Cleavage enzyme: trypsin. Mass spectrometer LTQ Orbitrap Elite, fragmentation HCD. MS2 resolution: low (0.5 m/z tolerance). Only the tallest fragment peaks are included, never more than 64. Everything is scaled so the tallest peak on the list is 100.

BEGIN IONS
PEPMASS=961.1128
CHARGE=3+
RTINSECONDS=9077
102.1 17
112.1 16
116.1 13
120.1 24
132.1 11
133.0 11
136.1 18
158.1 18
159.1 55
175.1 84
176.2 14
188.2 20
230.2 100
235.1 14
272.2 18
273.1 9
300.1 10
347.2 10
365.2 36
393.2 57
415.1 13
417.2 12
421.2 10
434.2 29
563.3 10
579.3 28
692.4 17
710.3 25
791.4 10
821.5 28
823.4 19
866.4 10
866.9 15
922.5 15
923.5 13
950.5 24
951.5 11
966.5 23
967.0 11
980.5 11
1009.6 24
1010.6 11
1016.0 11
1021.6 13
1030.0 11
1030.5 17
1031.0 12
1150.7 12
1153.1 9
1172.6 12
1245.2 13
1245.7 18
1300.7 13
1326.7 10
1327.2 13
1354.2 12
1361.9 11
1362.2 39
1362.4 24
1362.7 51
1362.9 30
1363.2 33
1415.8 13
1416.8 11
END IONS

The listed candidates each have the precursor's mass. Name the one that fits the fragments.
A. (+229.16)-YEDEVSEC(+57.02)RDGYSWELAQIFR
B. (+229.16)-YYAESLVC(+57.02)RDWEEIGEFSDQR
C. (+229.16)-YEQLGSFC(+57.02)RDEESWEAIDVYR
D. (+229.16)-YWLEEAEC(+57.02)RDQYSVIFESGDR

Candidate D: (+229.16)-YWLEEAEC(+57.02)RDQYSVIFESGDR. b and y ions matched to peaks: 6 for A, 5 for B, 5 for C and 26 for D.

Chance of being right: 0.99
Identified fragments: {"120.1": "F immonium", "136.1": "Y immonium", "158.1": "y1-17", "159.1": "W immonium", "175.1": "y1", "272.2": "y2-18", "347.2": "y3", "365.2": "a1", "393.2": "b1", "417.2": "y4-17", "434.2": "y4", "563.3": "y5", "579.3": "b2", "692.4": "b3", "710.3": "y6", "791.4": "b10^2", "821.5": "b4", "823.4": "y7", "866.4": "y14^2", "922.5": "y8", "950.5": "b5", "951.5": "b5+i", "966.5": "y16^2", "980.5": "b13^2", "1009.6": "y9", "1010.6": "y9+i", "1021.6": "b6", "1030.0": "b14^2", "1031.0": "y17^2", "1150.7": "b7", "1172.6": "y10", "1245.2": "y20^2", "1300.7": "y11", "1354.2": "b20^2", "1415.8": "y12", "1416.8": "y12+i"}